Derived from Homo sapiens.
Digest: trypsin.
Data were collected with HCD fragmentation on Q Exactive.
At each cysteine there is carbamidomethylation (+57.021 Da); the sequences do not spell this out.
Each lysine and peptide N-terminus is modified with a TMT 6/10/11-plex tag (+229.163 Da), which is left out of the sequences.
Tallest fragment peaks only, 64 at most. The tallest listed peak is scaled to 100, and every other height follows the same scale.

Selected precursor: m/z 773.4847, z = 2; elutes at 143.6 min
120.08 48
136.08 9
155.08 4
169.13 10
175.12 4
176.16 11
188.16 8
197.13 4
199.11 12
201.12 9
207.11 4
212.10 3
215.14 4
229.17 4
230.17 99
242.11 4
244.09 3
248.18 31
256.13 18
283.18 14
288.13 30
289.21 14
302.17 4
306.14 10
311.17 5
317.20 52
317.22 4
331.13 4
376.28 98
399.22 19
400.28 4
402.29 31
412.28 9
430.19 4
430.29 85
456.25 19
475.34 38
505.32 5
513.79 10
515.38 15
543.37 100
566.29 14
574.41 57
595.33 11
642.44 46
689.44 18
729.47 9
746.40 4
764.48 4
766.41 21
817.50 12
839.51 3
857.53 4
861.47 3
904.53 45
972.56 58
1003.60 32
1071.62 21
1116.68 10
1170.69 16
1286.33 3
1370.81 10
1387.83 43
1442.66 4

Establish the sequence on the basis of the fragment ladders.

The precursor sits at m/z 773.4847 with charge 2+, so the neutral mass is 1544.955 Da.

y ions read from the C-terminal end; the starting point is water plus a proton (19.018):
y1 376.28: +357.26 = K(+229.16)
y2 475.34: +99.06 = V
y3 574.41: +99.07 = V
y4 689.44: +115.03 = D
y5 817.50: +128.06 = Q
y6 904.53: +87.03 = S
y7 1003.60: +99.07 = V
y8 1116.68: +113.08 = L/I
Intact peptide (MH+) less the final y ion: 429.28 = a gap, perhaps L/I + S, or T + V, after taking off the terminal +229.16

Beginning at a proton (1.007), read the b ions from the N-terminus:
b1 317.20: +316.19 = S with the terminal +229.16
b2 430.29: +113.09 = L/I
b3 543.37: +113.08 = L/I
b4 642.44: +99.07 = V
b5 729.47: +87.03 = S
b6 857.53: +128.06 = Q
b7 972.56: +115.03 = D
b8 1071.62: +99.06 = V
b9 1170.69: +99.07 = V
The whole peptide (MH+ - H2O) lies 357.26 above the last b ion, matching K(+229.16)

The peptide SLIVSQDVVK is the match, with a theoretical mass of 1544.954 Da. The steps do not tell L from I, so the letters chosen there are not shown by the ladders.

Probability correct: 99%
Labelled peaks: intact tag (230.17), internal-QD (244.09), a1 (289.21), b1 (317.20), internal-SQD (331.13), y1 (376.28), a2 (402.29), b2-18 (412.28), internal-VSQD (430.19), b2 (430.29), y2 (475.34), a3 (515.38), b3 (543.37), y3 (574.41), b4 (642.44), y4 (689.44), b5 (729.47), p-18^2 (764.48), y5 (817.50), b6-18 (839.51), b6 (857.53), y6 (904.53), b7 (972.56), y7 (1003.60), b8 (1071.62), y8 (1116.68), b9 (1170.69)